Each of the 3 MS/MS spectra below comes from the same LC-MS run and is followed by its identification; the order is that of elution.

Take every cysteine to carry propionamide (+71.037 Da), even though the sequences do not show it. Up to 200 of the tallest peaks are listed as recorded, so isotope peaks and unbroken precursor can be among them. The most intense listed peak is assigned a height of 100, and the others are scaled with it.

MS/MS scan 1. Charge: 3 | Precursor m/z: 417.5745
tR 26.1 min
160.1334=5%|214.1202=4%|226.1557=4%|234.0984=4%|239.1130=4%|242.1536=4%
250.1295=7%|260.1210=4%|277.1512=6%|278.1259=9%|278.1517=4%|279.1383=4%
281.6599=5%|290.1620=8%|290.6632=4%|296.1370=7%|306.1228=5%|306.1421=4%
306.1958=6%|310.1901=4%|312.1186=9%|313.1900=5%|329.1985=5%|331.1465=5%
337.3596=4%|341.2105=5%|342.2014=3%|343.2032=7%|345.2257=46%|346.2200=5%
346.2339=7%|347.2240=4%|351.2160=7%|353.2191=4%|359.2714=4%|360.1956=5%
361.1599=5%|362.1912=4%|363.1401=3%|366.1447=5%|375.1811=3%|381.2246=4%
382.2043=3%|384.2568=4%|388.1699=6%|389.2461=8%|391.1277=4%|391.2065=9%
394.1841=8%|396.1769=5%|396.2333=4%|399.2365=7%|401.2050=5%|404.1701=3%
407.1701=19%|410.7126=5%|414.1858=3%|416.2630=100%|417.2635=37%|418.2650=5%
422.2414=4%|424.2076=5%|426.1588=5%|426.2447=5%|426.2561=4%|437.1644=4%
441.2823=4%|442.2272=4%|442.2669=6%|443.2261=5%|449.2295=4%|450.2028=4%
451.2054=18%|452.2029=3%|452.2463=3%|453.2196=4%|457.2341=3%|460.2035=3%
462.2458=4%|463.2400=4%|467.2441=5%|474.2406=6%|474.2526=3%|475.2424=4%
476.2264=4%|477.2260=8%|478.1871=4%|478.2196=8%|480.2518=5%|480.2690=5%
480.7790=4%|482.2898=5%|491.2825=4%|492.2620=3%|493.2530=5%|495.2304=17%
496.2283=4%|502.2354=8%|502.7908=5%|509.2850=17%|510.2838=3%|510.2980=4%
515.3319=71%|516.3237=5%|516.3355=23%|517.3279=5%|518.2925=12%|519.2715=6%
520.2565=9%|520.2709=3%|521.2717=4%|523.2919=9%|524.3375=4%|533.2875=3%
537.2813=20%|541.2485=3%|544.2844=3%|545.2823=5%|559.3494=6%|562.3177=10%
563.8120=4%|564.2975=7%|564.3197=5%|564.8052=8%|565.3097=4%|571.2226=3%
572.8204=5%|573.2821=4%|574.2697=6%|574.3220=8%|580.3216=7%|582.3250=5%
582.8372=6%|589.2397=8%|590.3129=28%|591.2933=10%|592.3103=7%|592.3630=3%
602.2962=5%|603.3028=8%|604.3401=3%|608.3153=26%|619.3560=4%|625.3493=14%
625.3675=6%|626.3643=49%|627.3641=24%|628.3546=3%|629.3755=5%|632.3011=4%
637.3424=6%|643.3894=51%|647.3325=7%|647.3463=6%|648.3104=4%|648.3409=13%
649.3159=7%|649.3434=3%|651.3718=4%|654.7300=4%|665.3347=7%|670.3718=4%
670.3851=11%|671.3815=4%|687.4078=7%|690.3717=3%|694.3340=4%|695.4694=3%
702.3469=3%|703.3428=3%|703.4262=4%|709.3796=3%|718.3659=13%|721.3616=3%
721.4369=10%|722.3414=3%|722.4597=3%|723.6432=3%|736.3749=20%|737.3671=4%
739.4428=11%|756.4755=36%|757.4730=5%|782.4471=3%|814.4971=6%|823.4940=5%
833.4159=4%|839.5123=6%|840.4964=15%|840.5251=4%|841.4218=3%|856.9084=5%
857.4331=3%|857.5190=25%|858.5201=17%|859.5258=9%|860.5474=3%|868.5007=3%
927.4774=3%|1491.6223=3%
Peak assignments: 345.2257 = y3+ +GLR; 515.3319 = y5+ +VA; 643.3894 = y6+ +Q; 756.4755 = y7+ +L; 857.5190 = y8+ +T; 394.1841 = b4+; 495.2304 = b5+ +T; 608.3153 = b6+ +L; 736.3749 = b7+ +Q; 399.2365 = y4-NH3+; 626.3643 = y6-NH3+; 739.4428 = y7-NH3+; 839.5123 = y8-H2O+; 840.4964 = y8-NH3+; 239.1130 = b3-H2O+; 477.2260 = b5-H2O+; 590.3129 = b6-H2O+; 591.2933 = b6-NH3+; 718.3659 = b7-H2O+; 580.3216 = a6+; 278.1259 = int(GHT-H2O); 296.1370 = int(GHT); 442.2669 = int(TLQV); 516.3355 = y5+ 13C; 627.3641 = y6-NH3+ 13C; 757.4730 = y7+ 13C; 858.5201 = y8+ 13C; 859.5258 = y8+ 13C2
Candidate sequences: {"AQGHTLQVAGLR": "90%"}

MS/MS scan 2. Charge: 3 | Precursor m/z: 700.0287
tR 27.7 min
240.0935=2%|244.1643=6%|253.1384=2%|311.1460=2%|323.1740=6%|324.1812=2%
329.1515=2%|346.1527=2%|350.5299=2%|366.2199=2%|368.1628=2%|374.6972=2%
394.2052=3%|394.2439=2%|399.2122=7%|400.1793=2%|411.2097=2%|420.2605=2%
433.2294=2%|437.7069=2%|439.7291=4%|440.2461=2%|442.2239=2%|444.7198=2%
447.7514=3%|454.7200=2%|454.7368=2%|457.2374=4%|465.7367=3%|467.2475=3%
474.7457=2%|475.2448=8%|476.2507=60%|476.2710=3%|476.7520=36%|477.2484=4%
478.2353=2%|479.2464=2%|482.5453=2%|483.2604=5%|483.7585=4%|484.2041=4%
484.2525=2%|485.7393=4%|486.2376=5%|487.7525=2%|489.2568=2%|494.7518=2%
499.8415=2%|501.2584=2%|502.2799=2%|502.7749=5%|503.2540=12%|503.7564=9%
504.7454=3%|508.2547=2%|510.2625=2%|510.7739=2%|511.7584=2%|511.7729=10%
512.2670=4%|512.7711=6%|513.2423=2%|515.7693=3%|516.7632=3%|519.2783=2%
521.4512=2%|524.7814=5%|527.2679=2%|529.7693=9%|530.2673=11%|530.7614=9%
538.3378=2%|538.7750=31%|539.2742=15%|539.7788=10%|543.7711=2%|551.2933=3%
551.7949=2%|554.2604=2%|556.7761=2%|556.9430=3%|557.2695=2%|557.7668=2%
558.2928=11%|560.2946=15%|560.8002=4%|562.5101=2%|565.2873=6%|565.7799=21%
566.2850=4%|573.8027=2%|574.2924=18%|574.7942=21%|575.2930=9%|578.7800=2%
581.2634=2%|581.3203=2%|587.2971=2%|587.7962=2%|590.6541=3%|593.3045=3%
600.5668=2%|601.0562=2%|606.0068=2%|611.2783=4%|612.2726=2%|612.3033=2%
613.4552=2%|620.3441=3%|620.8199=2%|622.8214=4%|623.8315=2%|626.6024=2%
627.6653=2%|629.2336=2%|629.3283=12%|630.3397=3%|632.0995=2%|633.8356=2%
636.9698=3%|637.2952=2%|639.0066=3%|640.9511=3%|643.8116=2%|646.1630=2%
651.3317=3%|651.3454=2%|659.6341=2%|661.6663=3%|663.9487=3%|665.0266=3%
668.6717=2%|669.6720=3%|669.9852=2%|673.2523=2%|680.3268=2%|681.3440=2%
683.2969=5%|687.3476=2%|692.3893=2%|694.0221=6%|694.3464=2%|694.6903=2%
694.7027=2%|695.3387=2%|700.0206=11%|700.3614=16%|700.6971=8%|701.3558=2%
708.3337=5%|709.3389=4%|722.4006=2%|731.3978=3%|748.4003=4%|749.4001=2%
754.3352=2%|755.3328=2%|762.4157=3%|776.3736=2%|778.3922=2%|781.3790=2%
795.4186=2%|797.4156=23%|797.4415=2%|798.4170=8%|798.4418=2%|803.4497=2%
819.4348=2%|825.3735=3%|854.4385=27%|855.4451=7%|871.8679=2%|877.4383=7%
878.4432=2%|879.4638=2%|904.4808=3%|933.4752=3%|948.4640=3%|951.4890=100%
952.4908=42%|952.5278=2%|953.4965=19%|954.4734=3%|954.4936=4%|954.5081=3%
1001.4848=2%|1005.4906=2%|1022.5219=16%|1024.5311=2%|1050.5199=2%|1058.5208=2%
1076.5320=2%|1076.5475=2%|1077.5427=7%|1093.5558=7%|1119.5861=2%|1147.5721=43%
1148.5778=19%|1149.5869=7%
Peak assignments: 244.1643 = y2+ +PK; 501.2584 = y5+ +GEA; 558.2928 = y6+ +G; 629.3283 = y7+ +A; 797.4156 = y9+ +PA; 399.2122 = y9++; 854.4385 = y10+ +G; 951.4890 = y11+ +P; 476.2507 = y11++; 1022.5219 = y12+ +A; 511.7729 = y12++; 1093.5558 = y13+ +A; 394.2439 = b4+; 620.3441 = b6+ +PE; 748.4003 = b7+ +Q; 374.6972 = b7++; 877.4383 = b8+ +E; 1005.4906 = b9+ +Q; 503.2540 = b9++; 1076.5320 = b10+ +A; 538.7750 = b10++; 1147.5721 = b11+ +A; 574.2924 = b11++; 622.8214 = b12++ +P; 651.3317 = b13++ +G; 483.2604 = y5-H2O+; 612.3033 = y7-NH3+; 933.4752 = y11-H2O+; 467.2475 = y11-H2O++; 1058.5208 = b10-H2O+; 529.7693 = b10-H2O++; 530.2673 = b10-NH3++; 565.2873 = b11-H2O++; 565.7799 = b11-NH3++; 1119.5861 = a11+; 694.0221 = prec-H2O+++; 694.3464 = prec-NH3+++; 700.0206 = prec+++; 323.1740 = int(APGP); 484.2041 = int(PEQE); 651.3454 = int(PKAPEQ); 683.2969 = int(PEQEQA); 476.7520 = y11++ 13C; 503.7564 = b9++ 13C; 539.2742 = b10++ 13C; 539.7788 = b10++ 13C2; 566.2850 = b11-NH3++ 13C; 574.7942 = b11++ 13C; 575.2930 = b11++ 13C2; 700.3614 = prec+++ 13C; 700.6971 = prec+++ 13C2; 749.4001 = b7+ 13C; 798.4170 = y9+ 13C; 855.4451 = y10+ 13C; 878.4432 = b8+ 13C; 952.4908 = y11+ 13C; 953.4965 = y11+ 13C2; 954.4936 = y11+ 13C3; 954.5081 = y11+ 13C3; 1148.5778 = b11+ 13C; 1149.5869 = b11+ 13C2
Candidate sequences: {"PPKAPEQEQAAPGPAAGGEAPK": "99%"}

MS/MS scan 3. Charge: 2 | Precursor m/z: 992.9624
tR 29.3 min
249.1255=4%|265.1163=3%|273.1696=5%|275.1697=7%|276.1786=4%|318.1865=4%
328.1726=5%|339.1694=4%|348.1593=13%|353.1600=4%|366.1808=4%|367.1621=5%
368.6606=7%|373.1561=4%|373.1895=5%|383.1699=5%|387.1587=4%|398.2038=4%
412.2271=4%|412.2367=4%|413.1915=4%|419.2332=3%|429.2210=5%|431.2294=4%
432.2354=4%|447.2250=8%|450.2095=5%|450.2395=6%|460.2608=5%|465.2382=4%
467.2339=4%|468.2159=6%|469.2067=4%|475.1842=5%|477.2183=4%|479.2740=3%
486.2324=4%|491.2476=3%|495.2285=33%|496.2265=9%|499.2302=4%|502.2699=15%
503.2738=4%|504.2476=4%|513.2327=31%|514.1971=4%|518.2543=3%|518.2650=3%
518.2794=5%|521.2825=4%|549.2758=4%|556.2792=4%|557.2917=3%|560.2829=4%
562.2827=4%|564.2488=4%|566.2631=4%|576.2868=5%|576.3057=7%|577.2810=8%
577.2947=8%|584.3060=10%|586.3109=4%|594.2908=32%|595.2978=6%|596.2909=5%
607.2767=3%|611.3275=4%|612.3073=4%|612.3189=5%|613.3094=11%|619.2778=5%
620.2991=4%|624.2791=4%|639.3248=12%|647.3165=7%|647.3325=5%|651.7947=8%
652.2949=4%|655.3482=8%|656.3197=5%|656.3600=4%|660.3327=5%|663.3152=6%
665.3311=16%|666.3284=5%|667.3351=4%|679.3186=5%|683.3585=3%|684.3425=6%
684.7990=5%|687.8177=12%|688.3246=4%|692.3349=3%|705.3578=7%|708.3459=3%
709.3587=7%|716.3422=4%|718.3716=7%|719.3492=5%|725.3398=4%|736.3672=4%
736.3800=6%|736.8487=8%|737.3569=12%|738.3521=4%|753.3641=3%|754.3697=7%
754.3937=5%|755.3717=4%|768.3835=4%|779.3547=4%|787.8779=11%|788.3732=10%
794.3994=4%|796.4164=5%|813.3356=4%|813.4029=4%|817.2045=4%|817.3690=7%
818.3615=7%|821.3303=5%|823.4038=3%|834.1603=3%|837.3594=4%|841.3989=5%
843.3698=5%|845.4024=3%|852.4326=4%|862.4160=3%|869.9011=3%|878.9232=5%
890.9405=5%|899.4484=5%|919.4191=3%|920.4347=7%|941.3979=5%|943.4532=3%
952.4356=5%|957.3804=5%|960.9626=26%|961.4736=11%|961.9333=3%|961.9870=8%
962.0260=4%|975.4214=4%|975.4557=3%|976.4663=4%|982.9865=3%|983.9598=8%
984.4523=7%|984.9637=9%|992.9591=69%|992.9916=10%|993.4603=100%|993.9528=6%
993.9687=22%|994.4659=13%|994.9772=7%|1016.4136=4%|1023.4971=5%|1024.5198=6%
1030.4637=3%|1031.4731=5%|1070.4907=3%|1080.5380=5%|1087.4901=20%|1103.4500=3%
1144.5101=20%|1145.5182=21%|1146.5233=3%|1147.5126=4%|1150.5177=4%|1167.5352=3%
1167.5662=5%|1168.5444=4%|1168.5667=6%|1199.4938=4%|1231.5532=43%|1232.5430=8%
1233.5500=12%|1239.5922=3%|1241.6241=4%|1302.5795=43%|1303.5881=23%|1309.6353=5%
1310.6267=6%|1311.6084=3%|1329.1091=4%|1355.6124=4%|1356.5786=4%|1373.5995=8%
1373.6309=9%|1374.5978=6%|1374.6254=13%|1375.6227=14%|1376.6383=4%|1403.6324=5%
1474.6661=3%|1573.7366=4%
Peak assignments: 275.1697 = y2+ +QK; 412.2271 = y3+ +H; 556.2792 = y5+ +GS; 817.3690 = y7+ +NM(ox); 1030.4637 = y10+ +GGV; 1087.4901 = y11+ +G; 1144.5101 = y12+ +G; 1231.5532 = y13+ +S; 1302.5795 = y14+ +A; 651.7947 = y14++; 1373.6309 = y15+ +A; 736.8487 = y16++ +V; 1573.7366 = y17+ +T; 919.4191 = y19++ +TY; 249.1255 = b2+ +FT; 513.2327 = b4+ +YT; 612.3073 = b5+ +V; 754.3697 = b7+ +AA; 841.3989 = b8+ +S; 1168.5667 = b13+; 753.3641 = y7-CH4SO+; 852.4326 = y8-CH4SO+; 1023.4971 = y11-CH4SO+; 564.2488 = y12-NH3++; 607.2767 = y13-H2O++; 1355.6124 = y15-H2O+; 1356.5786 = y15-NH3+; 495.2285 = b4-H2O+; 594.2908 = b5-H2O+; 665.3311 = b6-H2O+; 736.3672 = b7-H2O+; 823.4038 = b8-H2O+; 584.3060 = a5+; 960.9626 = prec-CH4SO++; 983.9598 = prec-H2O++; 992.9591 = prec++; 595.2978 = b5-H2O+ 13C; 652.2949 = y14++ 13C; 666.3284 = b6-H2O+ 13C; 737.3569 = y16++ 13C; 755.3717 = b7+ 13C; 993.4603 = prec++ 13C; 993.9687 = prec++ 13C2; 994.4659 = prec++ 13C3; 1145.5182 = y12+ 13C; 1146.5233 = y12+ 13C2; 1303.5881 = y14+ 13C; 1374.6254 = y15+ 13C; 1375.6227 = y15+ 13C2
Candidate sequences: {"FTYTVAASGGGGVNM(ox)GSHQK": "90%"}

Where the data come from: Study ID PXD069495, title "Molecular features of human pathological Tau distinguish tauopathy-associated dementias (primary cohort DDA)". This one is from Homo sapiens. Sample details: material: cerebral cortex; clinical group: Alzheimer disease; extract: sarkosyl-insoluble fraction. The sample was digested using trypsin. The data come from timsTOF Pro.